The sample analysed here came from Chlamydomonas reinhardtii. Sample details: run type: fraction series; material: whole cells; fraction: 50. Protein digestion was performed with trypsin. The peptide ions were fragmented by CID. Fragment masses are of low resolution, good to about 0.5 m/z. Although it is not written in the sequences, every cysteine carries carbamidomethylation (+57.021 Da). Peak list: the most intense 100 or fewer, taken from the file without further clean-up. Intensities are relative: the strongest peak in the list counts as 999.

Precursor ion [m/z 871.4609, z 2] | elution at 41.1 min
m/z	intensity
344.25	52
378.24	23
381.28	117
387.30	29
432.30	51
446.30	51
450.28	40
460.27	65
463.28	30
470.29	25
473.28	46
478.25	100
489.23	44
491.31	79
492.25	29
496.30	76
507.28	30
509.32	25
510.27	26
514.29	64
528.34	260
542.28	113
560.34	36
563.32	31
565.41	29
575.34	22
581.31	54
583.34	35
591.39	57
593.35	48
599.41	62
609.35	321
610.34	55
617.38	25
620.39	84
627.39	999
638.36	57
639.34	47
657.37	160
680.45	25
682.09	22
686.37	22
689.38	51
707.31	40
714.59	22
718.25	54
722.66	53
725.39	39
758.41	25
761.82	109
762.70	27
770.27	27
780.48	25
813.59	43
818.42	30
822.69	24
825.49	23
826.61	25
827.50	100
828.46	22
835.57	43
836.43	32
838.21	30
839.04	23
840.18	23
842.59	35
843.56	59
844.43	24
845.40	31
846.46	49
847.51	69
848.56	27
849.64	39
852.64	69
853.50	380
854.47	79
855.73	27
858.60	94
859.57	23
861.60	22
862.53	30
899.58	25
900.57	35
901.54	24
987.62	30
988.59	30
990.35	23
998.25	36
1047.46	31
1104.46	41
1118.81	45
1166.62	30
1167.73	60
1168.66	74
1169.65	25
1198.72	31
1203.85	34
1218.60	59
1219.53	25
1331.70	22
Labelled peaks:
432.30	y6
542.28	y8-H2O
560.34	y8
617.38	y9
620.39	b6-H2O
638.36	b6
657.37	y18-H2O(2+)
718.25	y10
846.46	y12
1047.46	y15
1104.46	y16
1218.60	y17
1219.53	y17+i
1331.70	y18
Best hit: LLALLNGGGSGATGGAGGGGGK (prob. 90%)
Elemental formula: C72H124N24O26
Calculated mass: 1740.9119 Da
Backbone bonds with an ion: 9 of 21
From protein: Uncharacterized protein (CHLRE_06g288800v5, A0A2K3DQ54)
Position in protein: 299-320
Measured neutral mass: 1740.907 Da